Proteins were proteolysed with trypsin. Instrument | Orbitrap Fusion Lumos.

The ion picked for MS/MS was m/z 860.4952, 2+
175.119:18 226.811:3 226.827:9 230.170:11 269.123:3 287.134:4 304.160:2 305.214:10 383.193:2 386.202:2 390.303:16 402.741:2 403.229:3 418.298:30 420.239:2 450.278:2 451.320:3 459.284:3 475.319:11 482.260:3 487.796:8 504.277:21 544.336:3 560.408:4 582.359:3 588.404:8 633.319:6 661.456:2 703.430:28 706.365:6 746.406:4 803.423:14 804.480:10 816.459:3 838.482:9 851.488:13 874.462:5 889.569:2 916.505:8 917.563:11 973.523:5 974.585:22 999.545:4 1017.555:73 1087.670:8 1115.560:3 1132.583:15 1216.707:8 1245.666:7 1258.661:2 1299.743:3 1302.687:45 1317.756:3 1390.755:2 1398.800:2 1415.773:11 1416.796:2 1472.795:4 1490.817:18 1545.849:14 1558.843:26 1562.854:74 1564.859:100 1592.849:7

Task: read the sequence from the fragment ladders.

The precursor is at m/z 860.4952, its charge is 2+, and its neutral mass is 1718.976 Da.

Stepping through the y ions from the C-terminus, beginning from water plus a proton (19.018):
y1 175.119: +156.101 = R
y2 304.160: +129.041 = E
y3 403.229: +99.069 = V
y4 504.277: +101.048 = T
y5 633.319: +129.042 = E
y6 746.406: +113.087 = L/I
y7 803.423: +57.017 = G
y8 916.505: +113.082 = L/I
y9 1017.555: +101.050 = T
y10 1132.583: +115.028 = D
y11 1245.666: +113.083 = L/I
y12 1302.687: +57.021 = G
Final y -> MH+: 417.30 = L/I with the terminal +304.21

Stepping through the b ions from the N-terminus, beginning from a proton (1.007):
b1 418.298: +417.291 = L/I with the terminal +304.21
b2 475.319: +57.021 = G
b3 588.404: +113.085 = L/I
b4 703.430: +115.026 = D
b5 804.480: +101.050 = T
b6 917.563: +113.083 = L/I
b7 974.585: +57.022 = G
b8 1087.670: +113.085 = L/I
b9 1216.707: +129.037 = E
b10 1317.756: +101.049 = T
Last b -> MH+ - H2O (whole peptide): 384.22 = a gap, left open

(tmtpro)-LGLDTLGIETVER matches; calculated mass 1718.974 Da. The ladders do not distinguish L from I.

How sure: 0.99
Assignments: 175.119 [y1]; 287.134 [y2-NH3]; 304.160 [y2]; 305.214 [cleaved tag]; 386.202 [y3-NH3]; 390.303 [a1]; 403.229 [y3]; 418.298 [b1]; 475.319 [b2]; 504.277 [y4]; 560.408 [a3]; 588.404 [b3]; 633.319 [y5]; 703.430 [b4]; 746.406 [y6]; 803.423 [y7]; 804.480 [b5]; 851.488 [prec-H2O++]; 889.569 [a6]; 916.505 [y8]; 917.563 [b6]; 974.585 [b7]; 999.545 [y9-H2O]; 1017.555 [y9]; 1087.670 [b8]; 1115.560 [y10-NH3]; 1132.583 [y10]; 1216.707 [b9]; 1245.666 [y11]; 1299.743 [b10-H2O]; 1302.687 [y12]; 1317.756 [b10]